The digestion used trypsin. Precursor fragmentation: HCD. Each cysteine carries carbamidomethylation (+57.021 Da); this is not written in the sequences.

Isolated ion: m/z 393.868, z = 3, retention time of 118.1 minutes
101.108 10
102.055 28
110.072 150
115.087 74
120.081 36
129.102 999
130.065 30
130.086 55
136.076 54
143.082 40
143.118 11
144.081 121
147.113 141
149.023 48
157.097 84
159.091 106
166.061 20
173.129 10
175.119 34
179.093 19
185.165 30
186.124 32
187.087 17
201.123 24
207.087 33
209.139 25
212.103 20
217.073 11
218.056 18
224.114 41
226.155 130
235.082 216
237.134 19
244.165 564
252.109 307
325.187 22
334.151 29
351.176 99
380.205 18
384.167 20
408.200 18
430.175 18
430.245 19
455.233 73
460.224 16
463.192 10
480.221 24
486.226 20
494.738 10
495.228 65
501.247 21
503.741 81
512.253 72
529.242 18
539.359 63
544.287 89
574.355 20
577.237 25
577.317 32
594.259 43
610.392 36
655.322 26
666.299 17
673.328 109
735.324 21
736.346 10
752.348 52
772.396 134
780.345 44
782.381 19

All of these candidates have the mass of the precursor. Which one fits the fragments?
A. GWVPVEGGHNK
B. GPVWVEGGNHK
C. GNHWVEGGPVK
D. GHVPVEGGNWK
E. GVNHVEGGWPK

Answer: E
Matched b and y ions stand at 5 for A, 4 for B, 2 for C, 1 for D and 10 for E.

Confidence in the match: 0.99
Annotated peaks:
129.102,a2
244.165,y2
252.109,int(NH)
110.072,H immonium
147.113,y1
772.396,y7
226.155,y2-H2O
673.328,y6
159.091,W immonium
351.176,int(VNH)
544.287,y5
157.097,b2
503.741,y9-NH3 2+
455.233,y8 2+
512.253,y9 2+
130.086,y1-NH3
224.114,int(NH-CO)
102.055,E immonium
655.322,y6-H2O
209.139,int(HV-CO)
480.221,int(NHVE)
430.245,y3
237.134,int(HV)
430.175,int(EGGW)
408.200,b4
380.205,a4
101.108,K immonium